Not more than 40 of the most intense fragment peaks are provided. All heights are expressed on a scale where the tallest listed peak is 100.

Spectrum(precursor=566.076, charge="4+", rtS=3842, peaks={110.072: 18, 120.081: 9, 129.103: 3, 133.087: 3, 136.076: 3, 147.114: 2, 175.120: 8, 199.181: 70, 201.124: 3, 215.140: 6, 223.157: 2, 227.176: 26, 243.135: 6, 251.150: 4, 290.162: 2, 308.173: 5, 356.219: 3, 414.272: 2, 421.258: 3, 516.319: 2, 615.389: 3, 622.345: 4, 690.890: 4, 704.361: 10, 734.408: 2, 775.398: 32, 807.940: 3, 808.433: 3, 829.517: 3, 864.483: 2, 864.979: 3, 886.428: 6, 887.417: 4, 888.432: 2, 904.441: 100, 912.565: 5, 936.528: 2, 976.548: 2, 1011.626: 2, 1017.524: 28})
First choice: ILGIHLFSPAHVM[+15.9949]TLVEIVR, almost certain
Molecular formula: C105H173N27O26S; Share of listed intensity explained: 42%; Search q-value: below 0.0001
Peak identities:
110.072: Imm-H
120.081: Imm-F
175.120: y1
199.181: a2
227.176: b2
308.173: internal GIH
421.258: internal LGIH
516.319: y4
615.389: y5
622.345: y16^3
690.890: y12^2
734.408: y13^2
807.940: y14^2
829.517: y7
864.483: y15^2
864.979: y15^2 iso1
976.548: y8
1011.626: y9-CH4SO

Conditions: Digestion enzyme: trypsin. The experiment used HCD for fragmentation.